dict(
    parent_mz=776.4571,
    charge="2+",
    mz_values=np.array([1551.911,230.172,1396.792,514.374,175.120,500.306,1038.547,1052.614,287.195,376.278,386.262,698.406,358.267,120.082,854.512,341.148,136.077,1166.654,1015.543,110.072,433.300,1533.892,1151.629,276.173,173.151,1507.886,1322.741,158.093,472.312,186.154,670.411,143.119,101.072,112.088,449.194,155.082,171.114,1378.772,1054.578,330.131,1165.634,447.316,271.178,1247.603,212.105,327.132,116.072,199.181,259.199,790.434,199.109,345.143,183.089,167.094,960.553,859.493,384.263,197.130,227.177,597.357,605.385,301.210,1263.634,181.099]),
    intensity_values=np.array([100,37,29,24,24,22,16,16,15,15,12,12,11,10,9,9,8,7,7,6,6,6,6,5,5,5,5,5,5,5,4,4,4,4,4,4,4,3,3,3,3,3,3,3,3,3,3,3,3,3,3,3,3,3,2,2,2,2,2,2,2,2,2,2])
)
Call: [TMT6plex]-GVNPTPAGDILLR
How sure: 0.99
Modified residues: a TMT 6/10/11-plex tag on the N-terminus
Elemental formula: C66[13C]4H119N18[15N]O20
Theoretical neutral mass: 1550.8983 Da
Share of listed intensity explained: 64%
Cleavages seen: 8 of 12
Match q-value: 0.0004
What each peak is:
175.120 → y1+ +R
514.374 → y4+ +ILL
854.512 → y8+
1052.614 → y10+ +PT
1166.654 → y11+ +N
287.195 → b1+ +[TMT6plex]-G
386.262 → b2+ +V
500.306 → b3+ +N
597.357 → b4+ +P
698.406 → b5+ +T
1038.547 → b9+
1151.629 → b10+ +I
158.093 → y1-NH3+
271.178 → y2-NH3+
384.263 → y3-NH3+
259.199 → a1+
358.267 → a2+
472.312 → a3+
670.411 → a5+
1551.911 → prec+
341.148 → int PAGD
112.088 → R-NH3 immonium
230.172 → cleaved tag

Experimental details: Taxon: Cupriavidus necator H16. Recorded for this sample: strain: H16; material: cells. Digestion enzyme: trypsin. The spectra were recorded on Q Exactive. These are deconvoluted peaks, so an ion of higher charge, the precursor included, can appear at its 1+ m/z.